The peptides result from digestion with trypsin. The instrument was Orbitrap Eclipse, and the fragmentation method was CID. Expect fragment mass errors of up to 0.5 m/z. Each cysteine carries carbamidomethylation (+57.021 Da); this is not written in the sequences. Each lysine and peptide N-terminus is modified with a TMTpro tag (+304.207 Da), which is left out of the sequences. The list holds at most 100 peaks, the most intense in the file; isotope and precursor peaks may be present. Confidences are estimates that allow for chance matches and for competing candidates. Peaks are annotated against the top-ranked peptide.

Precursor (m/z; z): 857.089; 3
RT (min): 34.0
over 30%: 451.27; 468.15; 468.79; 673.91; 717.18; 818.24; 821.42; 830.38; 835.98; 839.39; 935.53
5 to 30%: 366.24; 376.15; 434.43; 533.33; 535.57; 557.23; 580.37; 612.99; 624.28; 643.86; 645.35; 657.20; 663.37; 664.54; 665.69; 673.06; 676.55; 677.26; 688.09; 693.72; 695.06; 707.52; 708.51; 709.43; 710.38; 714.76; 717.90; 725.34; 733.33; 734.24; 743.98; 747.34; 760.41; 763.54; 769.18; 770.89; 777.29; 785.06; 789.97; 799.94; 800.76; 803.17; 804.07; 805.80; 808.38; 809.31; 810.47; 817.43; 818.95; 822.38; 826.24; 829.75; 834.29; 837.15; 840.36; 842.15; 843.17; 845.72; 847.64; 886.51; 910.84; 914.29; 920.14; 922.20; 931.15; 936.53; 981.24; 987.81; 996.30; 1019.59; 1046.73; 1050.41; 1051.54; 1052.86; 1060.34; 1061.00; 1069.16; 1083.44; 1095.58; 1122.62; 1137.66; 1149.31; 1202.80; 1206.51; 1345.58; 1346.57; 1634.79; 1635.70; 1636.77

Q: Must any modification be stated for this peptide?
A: No modification to report.

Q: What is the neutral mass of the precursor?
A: 2568.245 Da, which is the difference m/z − 1.00728 multiplied by 3.

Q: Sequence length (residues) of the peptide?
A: 17 residues long.

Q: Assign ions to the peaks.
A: [(451.27, "y1"), (580.37, "y2"), (709.43, "y3"), (935.53, "y5"), (468.15, "y5++"), (1050.41, "y6"), (1137.66, "y7"), (612.99, "y8++"), (533.33, "b2"), (733.33, "b4"), (1345.58, "b9"), (717.18, "b10++"), (760.41, "b11++"), (1634.79, "b12"), (818.24, "b12++"), (931.15, "b14++"), (821.42, "y4-NH3"), (830.38, "b5-NH3"), (822.38, "y4-NH3 isotope"), (936.53, "y5 isotope"), (1635.70, "b12 isotope")]

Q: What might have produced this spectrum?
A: {"EVAENQQNQSSDPEEEK": "99%"}

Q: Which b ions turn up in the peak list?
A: b2, b4, b9, b10, b11, b12 and b14.

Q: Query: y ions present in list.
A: y1, y2, y3, y5, y6, y7 and y8.